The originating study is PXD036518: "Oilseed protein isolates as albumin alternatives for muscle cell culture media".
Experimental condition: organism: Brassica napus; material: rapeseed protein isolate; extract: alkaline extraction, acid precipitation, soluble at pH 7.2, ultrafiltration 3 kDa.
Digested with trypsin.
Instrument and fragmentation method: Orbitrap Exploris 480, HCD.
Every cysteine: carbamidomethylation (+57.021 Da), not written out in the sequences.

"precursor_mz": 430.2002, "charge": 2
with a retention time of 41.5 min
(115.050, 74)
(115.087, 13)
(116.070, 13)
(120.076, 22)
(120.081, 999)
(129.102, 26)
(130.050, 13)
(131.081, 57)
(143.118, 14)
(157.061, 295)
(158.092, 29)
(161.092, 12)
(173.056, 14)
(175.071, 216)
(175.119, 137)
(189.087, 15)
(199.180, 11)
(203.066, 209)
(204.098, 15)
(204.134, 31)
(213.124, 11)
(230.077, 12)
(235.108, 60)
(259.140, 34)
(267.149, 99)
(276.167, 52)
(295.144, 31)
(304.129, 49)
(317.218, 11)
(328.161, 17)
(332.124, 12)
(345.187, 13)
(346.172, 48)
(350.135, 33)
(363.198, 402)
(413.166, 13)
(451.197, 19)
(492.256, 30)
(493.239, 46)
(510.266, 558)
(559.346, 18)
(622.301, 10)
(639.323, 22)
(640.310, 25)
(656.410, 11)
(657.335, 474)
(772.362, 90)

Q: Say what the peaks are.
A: y1 +R (175.119), y2 +T (276.167), y3 +S (363.198), y4 +F (510.266), y5 +F (657.335), y6 +D (772.362), b2 +SD (203.066), b3 +F (350.135), y1-NH3 (158.092), y2-NH3 (259.140), y3-H2O (345.187), y3-NH3 (346.172), y4-H2O (492.256), y4-NH3 (493.239), y5-H2O (639.323), y5-NH3 (640.310), b3-H2O (332.124), a2 (175.071), int(ST-CO) (161.092), int(ST) (189.087), int(FS) (235.108), int(FF-CO) (267.149), int(FF) (295.144), imm(F) (120.081)

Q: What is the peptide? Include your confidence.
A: SDFFSTR (prob. 99%)

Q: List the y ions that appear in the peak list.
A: y1, y2, y3, y4, y5 and y6.

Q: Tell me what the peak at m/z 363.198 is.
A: That's y3 at m/z 363.198, in other words the last 3 residues (STR), charge 1+.

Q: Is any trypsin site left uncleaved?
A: Missed cleavages: none.